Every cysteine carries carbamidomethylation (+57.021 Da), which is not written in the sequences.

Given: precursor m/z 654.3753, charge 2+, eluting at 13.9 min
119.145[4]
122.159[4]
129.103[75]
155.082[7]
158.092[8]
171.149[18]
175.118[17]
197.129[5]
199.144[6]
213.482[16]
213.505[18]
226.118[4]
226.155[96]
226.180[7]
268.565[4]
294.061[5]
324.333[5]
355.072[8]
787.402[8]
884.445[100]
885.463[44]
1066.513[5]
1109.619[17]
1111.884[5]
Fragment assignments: 175.12 [y1]; 787.40 [y9]; 884.45 [y10]; 1109.62 [y12]; 199.14 [b2]; 158.09 [y1-NH3]; 171.15 [a2]
Putative IDs: {"VVPKPGTGPSAAAR": "very likely"}
Formula: C57H98N18O17 | Calculated mass: 1306.7357 Da | Mass error: +0.2 ppm | Share of listed intensity explained: 36% | Bond coverage: 4 of 13 | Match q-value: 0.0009 | Protein's organism: Mycobacterium tuberculosis

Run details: Organism of origin: Mycobacterium tuberculosis. Conditions of this sample: material: cells; medium: Middlebrook 7H9 with OADC; extract: whole-cell lysate, in-gel trypsin digest. Digestion of the proteins employed trypsin. Instrument of acquisition: Q Exactive.